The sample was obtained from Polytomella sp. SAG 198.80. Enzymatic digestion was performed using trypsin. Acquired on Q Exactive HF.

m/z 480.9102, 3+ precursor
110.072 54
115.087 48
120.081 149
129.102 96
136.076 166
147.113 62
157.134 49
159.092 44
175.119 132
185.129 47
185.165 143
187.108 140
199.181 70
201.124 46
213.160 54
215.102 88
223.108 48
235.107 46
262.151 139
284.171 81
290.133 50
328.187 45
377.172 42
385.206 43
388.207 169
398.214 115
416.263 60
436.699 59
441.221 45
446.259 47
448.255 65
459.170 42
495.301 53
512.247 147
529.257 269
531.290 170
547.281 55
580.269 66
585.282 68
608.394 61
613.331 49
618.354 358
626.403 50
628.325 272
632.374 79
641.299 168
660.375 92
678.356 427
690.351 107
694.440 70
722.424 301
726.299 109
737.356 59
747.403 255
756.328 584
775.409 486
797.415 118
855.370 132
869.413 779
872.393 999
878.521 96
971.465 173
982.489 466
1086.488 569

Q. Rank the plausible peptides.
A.
1. AAIVDVDEVMNHK (secure)

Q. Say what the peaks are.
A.
ion	m/z
imm(H)	110.07
a2+	115.09
y1-H2O+	129.10
y1+	147.11
y2+	284.17
IVD internal	328.19
y3+	398.21
y7++	436.70
DVDE internal	459.17
y4+	529.26
y5+	628.33
y7-NH3+	855.37
y7+	872.39
y8+	971.47
y9+	1086.49

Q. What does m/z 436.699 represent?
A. You are looking at y7++ at m/z 436.699, which corresponds to the last 7 residues (DEVMNHK), charge 2+.

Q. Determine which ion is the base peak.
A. The identity of the m/z 872.393 peak is y7+: the last 7 residues (DEVMNHK), charge 1+.

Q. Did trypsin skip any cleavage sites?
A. None.